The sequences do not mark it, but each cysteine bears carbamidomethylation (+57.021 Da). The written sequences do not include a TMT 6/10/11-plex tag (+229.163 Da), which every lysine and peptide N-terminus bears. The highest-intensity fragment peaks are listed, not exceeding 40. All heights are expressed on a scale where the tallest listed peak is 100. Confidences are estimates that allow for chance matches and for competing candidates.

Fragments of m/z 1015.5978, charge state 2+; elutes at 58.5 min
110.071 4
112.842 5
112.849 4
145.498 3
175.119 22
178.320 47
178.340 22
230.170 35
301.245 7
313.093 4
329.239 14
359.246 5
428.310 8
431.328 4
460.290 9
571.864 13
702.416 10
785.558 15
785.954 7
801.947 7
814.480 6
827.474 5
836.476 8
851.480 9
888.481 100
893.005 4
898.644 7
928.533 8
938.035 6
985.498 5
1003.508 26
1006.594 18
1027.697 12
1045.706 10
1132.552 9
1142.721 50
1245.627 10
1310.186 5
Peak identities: 175.119 -> y1, 359.246 -> y3, 460.290 -> y4, 702.416 -> y6, 888.481 -> y8, 1003.508 -> y9, 1132.552 -> y10, 1245.627 -> y11, 801.947 -> y12^2, 851.480 -> y13^2, 329.239 -> b1, 428.310 -> b2, 785.558 -> b3, 898.644 -> b4, 1027.697 -> b5, 1142.721 -> b6, 785.954 -> b10^2, 836.476 -> b11^2, 928.533 -> b13^2, 985.498 -> y9-H2O, 827.474 -> b11-H2O^2, 301.245 -> a1, 1006.594 -> parent-H2O^2, 230.170 -> intact tag
Ranking:
1. VVKLEN[Deamidated]GEIETIAR - 99%
Modifications: deamidation on N6
Elemental formula: C84[13C]8H158N20[15N]2O28
Theoretical neutral mass: 2029.1825 Da
Intensity explained: 75%
Protein match: Adipocyte plasma membrane-associated protein (APMAP, Q9HDC9)
Location: 121-134
Organism: Homo sapiens
Stretches of unproven order: G7-E8, I9-E10, I12-A13

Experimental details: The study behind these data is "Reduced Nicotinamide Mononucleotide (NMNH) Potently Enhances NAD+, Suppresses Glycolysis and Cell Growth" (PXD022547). Sample from Homo sapiens. Sample details: material: cultured cells. For digestion, trypsin was used. How were the spectra acquired? On Orbitrap Fusion Lumos, using HCD.